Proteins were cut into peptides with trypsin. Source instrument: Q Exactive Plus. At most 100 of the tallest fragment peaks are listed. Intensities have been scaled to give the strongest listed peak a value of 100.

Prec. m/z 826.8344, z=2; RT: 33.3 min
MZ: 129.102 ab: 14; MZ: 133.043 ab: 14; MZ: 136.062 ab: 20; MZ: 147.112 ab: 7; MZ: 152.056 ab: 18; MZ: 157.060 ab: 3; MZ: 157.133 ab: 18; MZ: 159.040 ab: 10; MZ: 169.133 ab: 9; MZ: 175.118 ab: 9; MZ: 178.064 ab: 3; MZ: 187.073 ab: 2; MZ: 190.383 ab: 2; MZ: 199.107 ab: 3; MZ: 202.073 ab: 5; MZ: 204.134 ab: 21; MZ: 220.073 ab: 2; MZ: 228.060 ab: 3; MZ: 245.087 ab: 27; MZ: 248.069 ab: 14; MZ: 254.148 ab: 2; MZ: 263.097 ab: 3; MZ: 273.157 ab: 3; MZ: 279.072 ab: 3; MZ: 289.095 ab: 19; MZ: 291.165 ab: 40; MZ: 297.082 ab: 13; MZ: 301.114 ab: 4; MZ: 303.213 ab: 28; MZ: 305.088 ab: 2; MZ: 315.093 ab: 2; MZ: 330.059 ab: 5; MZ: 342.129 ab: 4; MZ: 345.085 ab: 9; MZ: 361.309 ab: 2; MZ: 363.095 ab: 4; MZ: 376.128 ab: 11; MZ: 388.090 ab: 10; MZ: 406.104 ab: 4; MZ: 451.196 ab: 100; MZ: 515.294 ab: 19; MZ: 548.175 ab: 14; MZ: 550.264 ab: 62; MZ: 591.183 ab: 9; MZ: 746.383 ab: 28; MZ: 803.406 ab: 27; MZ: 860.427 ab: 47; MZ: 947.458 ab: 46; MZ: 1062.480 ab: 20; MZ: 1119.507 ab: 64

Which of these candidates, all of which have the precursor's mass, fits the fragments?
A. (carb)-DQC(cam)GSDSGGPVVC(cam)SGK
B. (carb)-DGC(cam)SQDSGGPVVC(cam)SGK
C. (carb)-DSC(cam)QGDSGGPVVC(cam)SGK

Option C. Compare the matched b and y ions: 12 for A, 12 for B and 14 for C.

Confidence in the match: 0.85
Peaks accounted for: 129.102: y1-H2O; 133.043: Imm-C(cam); 147.112: y1; 159.040: b1; 204.134: y2; 220.073: int. SC(cam)-CO; 228.060: b2-H2O; 248.069: int. SC(cam); 254.148: int. GPV; 273.157: y3-H2O; 289.095: int. C(cam)Q; 291.165: y3; 301.114: int. QGD; 305.088: int. C(cam)SG; 376.128: int. SC(cam)Q; 388.090: b3-H2O; 406.104: b3; 451.196: y4; 550.264: y5; 591.183: b5; 746.383: y7; 803.406: y8; 860.427: y9; 947.458: y10; 1062.480: y11; 1119.507: y12